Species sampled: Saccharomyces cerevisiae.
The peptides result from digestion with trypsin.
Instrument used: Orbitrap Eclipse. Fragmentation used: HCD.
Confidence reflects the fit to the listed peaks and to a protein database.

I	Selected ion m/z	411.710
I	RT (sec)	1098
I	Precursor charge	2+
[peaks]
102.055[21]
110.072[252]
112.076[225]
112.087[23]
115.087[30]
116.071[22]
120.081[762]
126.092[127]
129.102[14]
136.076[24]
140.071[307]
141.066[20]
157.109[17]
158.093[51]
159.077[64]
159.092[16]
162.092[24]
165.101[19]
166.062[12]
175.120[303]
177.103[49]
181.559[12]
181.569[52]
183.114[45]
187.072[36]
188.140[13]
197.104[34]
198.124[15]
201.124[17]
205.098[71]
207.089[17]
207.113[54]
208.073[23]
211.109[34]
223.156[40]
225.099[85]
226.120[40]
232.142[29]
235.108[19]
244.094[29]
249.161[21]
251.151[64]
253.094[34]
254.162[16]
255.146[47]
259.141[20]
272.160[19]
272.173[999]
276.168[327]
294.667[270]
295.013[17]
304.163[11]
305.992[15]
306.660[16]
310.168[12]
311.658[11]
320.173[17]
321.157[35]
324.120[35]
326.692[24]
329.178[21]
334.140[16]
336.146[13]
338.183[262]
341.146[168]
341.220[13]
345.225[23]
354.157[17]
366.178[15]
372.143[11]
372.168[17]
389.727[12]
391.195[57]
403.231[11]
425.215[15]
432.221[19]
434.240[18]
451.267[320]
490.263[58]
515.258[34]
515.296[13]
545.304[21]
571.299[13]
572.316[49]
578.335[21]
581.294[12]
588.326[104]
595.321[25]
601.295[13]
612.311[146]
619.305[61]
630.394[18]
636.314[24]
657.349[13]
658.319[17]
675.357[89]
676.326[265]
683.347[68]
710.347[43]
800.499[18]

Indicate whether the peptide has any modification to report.
Yes: acetylation on the N-terminus.

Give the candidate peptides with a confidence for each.
[+42.0106]-PAPQDPR (confidence 0.98)

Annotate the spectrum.
- 175.120: y1
- 272.173: y2
- 515.258: y4
- 612.311: y5
- 306.660: y5(2+)
- 683.347: y6
- 140.071: b1
- 211.109: b2
- 157.109: y1-H2O
- 158.093: y1-NH3
- 254.162: y2-H2O
- 255.146: y2-NH3
- 112.076: a1
- 183.114: a2
- 341.146: internal-PQD
- 112.087: immonium R-NH3
Probable co-eluting peptide: FGEVDTR/2 at m/z 412.20, with b2 205.098, y2 276.168, b3 334.140, y3 391.195, y4 490.263, y5 619.305, y6 676.326